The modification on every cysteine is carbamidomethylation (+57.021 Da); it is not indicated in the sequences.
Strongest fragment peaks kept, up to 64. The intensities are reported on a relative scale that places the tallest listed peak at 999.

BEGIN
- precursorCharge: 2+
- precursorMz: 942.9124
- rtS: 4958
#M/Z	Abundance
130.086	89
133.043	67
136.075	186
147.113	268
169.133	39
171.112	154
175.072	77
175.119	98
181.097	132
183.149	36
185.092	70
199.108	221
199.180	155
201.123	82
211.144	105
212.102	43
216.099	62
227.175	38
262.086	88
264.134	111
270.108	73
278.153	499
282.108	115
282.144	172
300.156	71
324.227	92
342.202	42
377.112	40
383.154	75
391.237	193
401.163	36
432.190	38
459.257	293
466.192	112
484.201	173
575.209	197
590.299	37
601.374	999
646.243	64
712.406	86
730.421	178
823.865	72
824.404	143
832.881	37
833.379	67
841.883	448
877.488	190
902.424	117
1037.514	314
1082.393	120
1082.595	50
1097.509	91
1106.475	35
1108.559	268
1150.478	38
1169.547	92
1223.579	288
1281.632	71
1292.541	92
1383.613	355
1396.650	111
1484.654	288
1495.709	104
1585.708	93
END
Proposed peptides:
* DSPTTCDACFEPLIMK - 0.99
Mods: only the fixed ones; Molecular formula: C79H125N19O28S3; Precursor mass error: -0.1 ppm; Explained intensity: 74%; Cleavages seen: 13 of 15; Protein: High cysteine membrane protein Group 3 (GL50803_00103943, A0A644F4J6); Protein positions: 477-492
Identified fragments: 130.086 y1-NH3; 133.043 imm(C(cam)); 147.113 y1; 171.112 int. PT-CO; 175.072 a2; 181.097 int. PT-H2O; 183.149 int. PL-CO; 185.092 int. SP; 199.108 int. PT; 199.180 int. LI-CO; 211.144 int. PL; 227.175 int. LI; 262.086 int. TC; 278.153 y2; 282.108 b3-H2O; 282.144 int. PTT-H2O; 300.156 int. PTT; 324.227 int. PLI; 377.112 int. TCD; 383.154 b4-H2O; 391.237 y3; 401.163 b4; 484.201 b5-H2O; 575.209 int. PTTCD; 601.374 y5; 712.406 y6-H2O; 730.421 y6; 832.881 y14-H2O^2; 833.379 y14-NH3^2; 841.883 y14^2; 877.488 y7; 1037.514 y8; 1108.559 y9; 1223.579 y10; 1383.613 y11; 1484.654 y12; 1585.708 y13

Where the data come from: The sample originates from Giardia lamblia ATCC 50803. The sample: material: trophozoite cells; medium: TYI-S-33; strain: WB-C6; genotype: parental, metronidazole sensitive. Digestion enzyme: trypsin. Recorded with HCD fragmentation (instrument: Q Exactive Plus).